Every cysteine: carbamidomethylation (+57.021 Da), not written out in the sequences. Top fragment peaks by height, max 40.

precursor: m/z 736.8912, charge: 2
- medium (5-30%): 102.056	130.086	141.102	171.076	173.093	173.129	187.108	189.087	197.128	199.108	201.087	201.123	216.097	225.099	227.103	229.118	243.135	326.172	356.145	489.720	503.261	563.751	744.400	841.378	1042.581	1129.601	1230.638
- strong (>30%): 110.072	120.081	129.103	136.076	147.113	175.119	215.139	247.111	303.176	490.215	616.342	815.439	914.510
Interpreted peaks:
- y1, 175.12
- y2, 303.18
- y4, 503.26
- y5, 616.34
- y6, 744.40
- y7, 815.44
- y8, 914.51
- y9, 1042.58
- y10, 1129.60
- y11, 1230.64
- b2, 243.14
- b3-H2O, 326.17
- a1, 102.06
- a2, 215.14
- int TS-H2O, 171.08
- int AE-CO, 173.09
- int TS, 189.09
- int AE, 201.09
- int SQ, 216.10
Peptide: ELTSQVAQIAEQR, confident
Mods: none
Chemical formula: C61H105N19O23
Monoisotopic mass: 1471.7631 Da
Mass error: +3.2 ppm
Explained intensity: 48%
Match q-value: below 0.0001
Observed mass: 1471.768 Da

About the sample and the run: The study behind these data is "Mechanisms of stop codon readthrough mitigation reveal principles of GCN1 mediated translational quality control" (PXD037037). The study covers Caenorhabditis elegans and Homo sapiens. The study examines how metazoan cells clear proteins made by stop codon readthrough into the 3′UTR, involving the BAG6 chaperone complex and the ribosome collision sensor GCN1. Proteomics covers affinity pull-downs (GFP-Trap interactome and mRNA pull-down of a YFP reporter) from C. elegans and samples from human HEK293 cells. Protease for the digest: trypsin. The mass spectrometer used was Q Exactive HF, with HCD as the fragmentation method.